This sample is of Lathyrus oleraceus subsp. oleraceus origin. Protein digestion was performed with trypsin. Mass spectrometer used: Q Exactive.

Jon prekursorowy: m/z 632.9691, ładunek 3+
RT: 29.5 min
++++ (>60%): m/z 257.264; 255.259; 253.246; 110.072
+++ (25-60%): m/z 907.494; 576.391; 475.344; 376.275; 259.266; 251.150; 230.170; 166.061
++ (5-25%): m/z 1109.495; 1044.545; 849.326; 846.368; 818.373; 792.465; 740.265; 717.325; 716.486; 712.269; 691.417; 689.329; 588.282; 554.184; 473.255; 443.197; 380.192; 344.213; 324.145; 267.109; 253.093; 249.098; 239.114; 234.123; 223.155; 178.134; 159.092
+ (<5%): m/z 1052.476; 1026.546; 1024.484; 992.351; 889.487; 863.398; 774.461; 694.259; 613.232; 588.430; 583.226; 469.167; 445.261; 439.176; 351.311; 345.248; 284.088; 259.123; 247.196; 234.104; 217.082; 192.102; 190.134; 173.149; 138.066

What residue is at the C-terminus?
Lysine (K)

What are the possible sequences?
{"LHEGDDWHDTDTVK[TMT6plex]": 0.99}

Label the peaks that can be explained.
{"imm(H)": 110.072, "imm(W)": 159.092, "internal DT": 217.082, "a2": 223.155, "intact tag": 230.170, "internal HE-CO": 239.114, "internal HE-H2O": 249.098, "b2": 251.150, "internal HD": 253.093, "internal HE": 267.109, "internal WH": 324.145, "y1": 376.275, "b3": 380.192, "internal HDTD": 469.167, "y2": 475.344, "y3": 576.391, "y4": 691.417, "y5-H2O": 774.461, "y5": 792.465, "y6-H2O": 889.487, "y6": 907.494, "y7-H2O": 1026.546, "y7": 1044.545}

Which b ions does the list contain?
b2 and b3.

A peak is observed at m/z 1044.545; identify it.
That peak, m/z 1044.545, is y7: the last 7 residues (HDTDTVK), charge 1+.